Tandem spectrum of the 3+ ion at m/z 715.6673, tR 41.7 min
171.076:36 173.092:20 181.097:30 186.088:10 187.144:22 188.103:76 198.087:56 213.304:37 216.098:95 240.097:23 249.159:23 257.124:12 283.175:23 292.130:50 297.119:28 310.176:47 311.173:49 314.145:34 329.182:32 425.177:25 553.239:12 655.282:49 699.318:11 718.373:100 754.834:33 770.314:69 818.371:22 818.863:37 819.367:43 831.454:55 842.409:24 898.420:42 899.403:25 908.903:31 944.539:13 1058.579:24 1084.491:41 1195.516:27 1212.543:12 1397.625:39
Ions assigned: {"b2+": 216.10, "a2+": 188.10, "y6+": 770.31, "b2-H2O+": 198.09, "internal-YQ": 292.13, "y5+": 655.28, "b3-H2O+": 311.17, "y2+": 310.18, "y13-NH3++ isotope": 819.37, "y8+": 1084.49, "y11+": 1397.63, "y13-NH3++": 818.86, "internal-QQG": 314.15, "y12-NH3++": 754.83, "b3+": 329.18, "y14++": 908.90, "y9-NH3+": 1195.52, "y13-H2O++": 818.37, "y9+": 1212.54, "internal-QQ": 257.12, "y11++": 699.32, "internal-QG": 186.09}
Interpretation: NTLYQQGQQWKDGC[Carbamidomethyl]QYK
Conf.: 0.99
Alternatives: none
Mods: carbamidomethylation on C14
Mass error: +2.6 ppm
Backbone bonds with an ion: 8 of 16
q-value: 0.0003
Source protein: Uncharacterized protein (DPMN_176533, A0A9D4EAB5)
Position in protein: 314-330
Likely also present: TAAQNIIPSSTGAAK, charge 2, m/z 715.39; its peaks: b2+ 173.09, y8+ 718.37, y9+ 831.45, y10+ 944.54, y11+ 1058.58

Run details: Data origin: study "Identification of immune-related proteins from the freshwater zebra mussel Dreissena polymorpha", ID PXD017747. Species of origin: Dreissena polymorpha. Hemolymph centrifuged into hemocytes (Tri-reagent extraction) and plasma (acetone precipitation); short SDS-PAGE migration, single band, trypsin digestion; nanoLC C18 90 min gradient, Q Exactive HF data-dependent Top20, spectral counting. Cleaved with trypsin. Which instrument? Q Exactive HF.